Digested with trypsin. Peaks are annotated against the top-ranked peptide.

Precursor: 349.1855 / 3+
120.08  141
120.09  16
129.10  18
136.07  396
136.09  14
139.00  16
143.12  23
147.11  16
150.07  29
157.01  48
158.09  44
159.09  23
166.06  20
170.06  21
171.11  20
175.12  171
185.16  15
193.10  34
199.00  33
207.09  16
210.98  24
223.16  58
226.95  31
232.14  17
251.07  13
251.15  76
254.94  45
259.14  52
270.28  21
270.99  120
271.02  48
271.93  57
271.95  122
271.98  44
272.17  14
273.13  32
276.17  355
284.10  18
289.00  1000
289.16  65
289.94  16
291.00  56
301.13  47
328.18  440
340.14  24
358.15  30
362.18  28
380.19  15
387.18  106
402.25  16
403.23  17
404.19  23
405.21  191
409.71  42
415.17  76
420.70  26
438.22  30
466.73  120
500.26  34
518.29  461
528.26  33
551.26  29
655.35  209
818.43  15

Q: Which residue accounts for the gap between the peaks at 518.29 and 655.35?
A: For a gap of 137.06, the match is histidine (H), with residue mass 137.06.

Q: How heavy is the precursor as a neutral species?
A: Neutral mass = 3 × (m/z − 1.00728) = 1044.535 Da.

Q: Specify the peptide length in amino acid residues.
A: 9 residues.

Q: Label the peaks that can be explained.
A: {"y1": 175.12, "y2": 276.17, "y3": 405.21, "y4": 518.29, "y5": 655.35, "y5²⁺": 328.18, "y6²⁺": 409.71, "y7²⁺": 438.22, "y8²⁺": 466.73, "b2": 171.11, "b5": 528.26, "y1-NH3": 158.09, "y2-NH3": 259.14, "a2": 143.12, "a5": 500.26, "int(HL-CO)": 223.16, "int(HL)": 251.15, "int(YH-CO)": 273.13, "int(YH)": 301.13, "int(GYH)": 358.15, "int(HLE-H2O)": 362.18, "int(HLE)": 380.19, "int(GGYH)": 415.17, "immonium Y": 136.07}

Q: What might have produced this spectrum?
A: LGGYHLETR
ID confidence: 99%

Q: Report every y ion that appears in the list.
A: y1, y2, y3, y4, y5, y6, y7 and y8.

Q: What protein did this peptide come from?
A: Guanylate cyclase (PTSG_05045, F2U9D1, Salpingoeca rosetta), residues 1869 to 1877.